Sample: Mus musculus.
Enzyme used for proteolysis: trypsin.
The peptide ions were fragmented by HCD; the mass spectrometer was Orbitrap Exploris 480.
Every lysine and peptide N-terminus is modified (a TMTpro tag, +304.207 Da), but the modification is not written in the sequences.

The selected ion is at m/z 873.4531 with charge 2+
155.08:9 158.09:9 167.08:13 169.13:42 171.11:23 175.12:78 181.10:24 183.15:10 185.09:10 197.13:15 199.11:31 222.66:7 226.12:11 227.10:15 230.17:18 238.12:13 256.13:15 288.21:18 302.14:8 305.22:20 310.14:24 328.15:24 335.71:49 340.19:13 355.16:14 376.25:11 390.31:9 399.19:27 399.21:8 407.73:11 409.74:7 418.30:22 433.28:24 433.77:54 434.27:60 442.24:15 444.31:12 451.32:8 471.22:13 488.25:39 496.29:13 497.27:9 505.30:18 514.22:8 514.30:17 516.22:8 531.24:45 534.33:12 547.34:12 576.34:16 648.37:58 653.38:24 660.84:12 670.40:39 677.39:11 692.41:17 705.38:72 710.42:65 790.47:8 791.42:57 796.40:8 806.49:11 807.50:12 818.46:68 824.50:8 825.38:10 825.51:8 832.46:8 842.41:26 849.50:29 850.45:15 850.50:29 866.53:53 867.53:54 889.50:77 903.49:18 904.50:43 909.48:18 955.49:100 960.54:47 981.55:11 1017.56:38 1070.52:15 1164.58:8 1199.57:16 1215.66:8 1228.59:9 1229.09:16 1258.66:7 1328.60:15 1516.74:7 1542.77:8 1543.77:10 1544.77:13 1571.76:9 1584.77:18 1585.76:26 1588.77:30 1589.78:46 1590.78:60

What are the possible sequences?
AEAELAAGPTPTEAN (confidence 99%)

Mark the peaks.
305.22 tag ion | 376.25 b1 | 505.30 b2 | 514.22 y5-NH3 | 531.24 y5 | 576.34 b3 | 677.39 a4 | 705.38 b4 | 790.47 a5 | 818.46 b5 | 889.50 b6 | 960.54 b7 | 1017.56 b8 | 1215.66 b10

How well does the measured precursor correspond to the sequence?
+6.4 ppm, based on a calculated m/z of 873.4475.

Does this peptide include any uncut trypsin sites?
Missed cleavages: none.

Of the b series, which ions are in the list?
b1, b2, b3, b4, b5, b6, b7, b8 and b10.

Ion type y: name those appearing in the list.
y5.